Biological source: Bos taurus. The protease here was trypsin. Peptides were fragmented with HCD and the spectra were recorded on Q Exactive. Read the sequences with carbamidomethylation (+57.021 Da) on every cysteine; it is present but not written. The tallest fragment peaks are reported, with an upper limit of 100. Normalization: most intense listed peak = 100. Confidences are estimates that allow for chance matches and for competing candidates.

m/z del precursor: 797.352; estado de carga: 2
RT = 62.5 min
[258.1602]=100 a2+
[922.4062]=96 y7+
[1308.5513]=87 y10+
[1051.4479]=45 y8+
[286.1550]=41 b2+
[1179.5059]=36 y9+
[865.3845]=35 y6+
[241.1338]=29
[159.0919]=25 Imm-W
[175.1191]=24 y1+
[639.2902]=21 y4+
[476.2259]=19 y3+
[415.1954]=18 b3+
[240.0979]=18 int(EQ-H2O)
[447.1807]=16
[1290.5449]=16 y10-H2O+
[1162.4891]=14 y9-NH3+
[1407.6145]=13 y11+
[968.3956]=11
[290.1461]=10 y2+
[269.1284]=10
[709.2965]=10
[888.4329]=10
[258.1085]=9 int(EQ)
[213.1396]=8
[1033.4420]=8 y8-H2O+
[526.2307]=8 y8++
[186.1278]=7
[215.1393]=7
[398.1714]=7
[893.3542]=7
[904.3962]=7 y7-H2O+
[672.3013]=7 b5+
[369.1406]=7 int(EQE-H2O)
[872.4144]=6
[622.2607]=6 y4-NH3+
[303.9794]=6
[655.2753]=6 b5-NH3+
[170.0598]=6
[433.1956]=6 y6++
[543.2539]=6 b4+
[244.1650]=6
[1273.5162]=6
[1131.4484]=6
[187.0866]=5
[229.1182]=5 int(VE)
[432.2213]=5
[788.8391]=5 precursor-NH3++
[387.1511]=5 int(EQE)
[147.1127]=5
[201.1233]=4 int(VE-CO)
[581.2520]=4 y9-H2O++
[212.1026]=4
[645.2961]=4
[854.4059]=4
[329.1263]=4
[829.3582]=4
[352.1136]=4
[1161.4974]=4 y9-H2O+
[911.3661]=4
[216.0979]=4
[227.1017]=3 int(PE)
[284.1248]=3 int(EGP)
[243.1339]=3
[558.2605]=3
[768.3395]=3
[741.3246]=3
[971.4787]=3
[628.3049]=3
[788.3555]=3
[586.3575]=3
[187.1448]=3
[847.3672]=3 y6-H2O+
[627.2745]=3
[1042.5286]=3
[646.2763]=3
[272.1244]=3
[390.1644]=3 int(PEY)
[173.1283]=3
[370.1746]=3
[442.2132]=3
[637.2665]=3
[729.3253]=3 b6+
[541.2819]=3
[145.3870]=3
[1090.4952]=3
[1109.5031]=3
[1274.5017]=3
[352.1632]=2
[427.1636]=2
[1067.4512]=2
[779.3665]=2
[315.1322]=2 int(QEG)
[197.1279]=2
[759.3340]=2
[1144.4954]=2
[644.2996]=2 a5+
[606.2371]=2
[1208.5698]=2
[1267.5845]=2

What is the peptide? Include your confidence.
WVEQEGPEYWDR 99%

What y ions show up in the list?
y1, y2, y3, y4, y6, y7, y8, y9, y10 and y11.

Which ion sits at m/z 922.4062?
At m/z 922.4062: y7+, corresponding to the last 7 residues (GPEYWDR), charge 1+.